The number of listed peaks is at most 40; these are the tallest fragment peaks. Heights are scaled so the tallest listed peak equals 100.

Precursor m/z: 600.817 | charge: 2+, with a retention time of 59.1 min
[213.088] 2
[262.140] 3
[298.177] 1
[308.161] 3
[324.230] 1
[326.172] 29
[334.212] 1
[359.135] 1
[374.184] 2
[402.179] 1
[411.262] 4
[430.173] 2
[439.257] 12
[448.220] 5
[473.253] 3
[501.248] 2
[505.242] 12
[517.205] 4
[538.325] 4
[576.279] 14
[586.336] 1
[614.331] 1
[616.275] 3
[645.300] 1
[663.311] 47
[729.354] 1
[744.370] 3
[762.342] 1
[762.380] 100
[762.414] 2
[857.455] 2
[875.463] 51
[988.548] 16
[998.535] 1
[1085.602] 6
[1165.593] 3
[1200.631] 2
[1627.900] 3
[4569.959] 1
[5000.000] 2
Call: DPLIVSAGWDK
Confidence in the match: 0.99
Not ruled out: none
Theoretical neutral mass: 1199.6186 Da
Cleavages seen: 9 of 10
Measured neutral mass: 1199.619 Da
Residues the ladder does not order: D10-K11
Assignments:
[213.088] 2 b2
[262.140] 3 y2
[298.177] 1 a3
[308.161] 3 b3-H2O
[324.230] 1 int. PLI
[326.172] 29 b3
[334.212] 1 unknown
[359.135] 1 int. GWD
[374.184] 2 unknown
[402.179] 1 int. SAGW
[411.262] 4 a4
[430.173] 2 int. AGWD
[439.257] 12 b4
[448.220] 5 y3
[473.253] 3 unknown
[501.248] 2 unknown
[505.242] 12 y4
[517.205] 4 unknown
[538.325] 4 b5
[576.279] 14 y5
[586.336] 1 unknown
[614.331] 1 unknown
[616.275] 3 unknown
[645.300] 1 y6-H2O
[663.311] 47 y6
[729.354] 1 unknown
[744.370] 3 y7-H2O
[762.342] 1 unknown
[762.380] 100 y7
[762.414] 2 unknown
[857.455] 2 y8-H2O
[875.463] 51 y8
[988.548] 16 y9
[998.535] 1 unknown
[1085.602] 6 y10
[1165.593] 3 unknown
[1200.631] 2 p
[1627.900] 3 unknown
[4569.959] 1 unknown
[5000.000] 2 unknown

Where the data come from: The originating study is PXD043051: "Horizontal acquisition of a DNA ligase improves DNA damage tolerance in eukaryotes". Species: Adineta vaga. Recorded for this sample: material: whole animal soluble protein extract. Digestion of the proteins employed trypsin. Instrument = timsTOF Pro.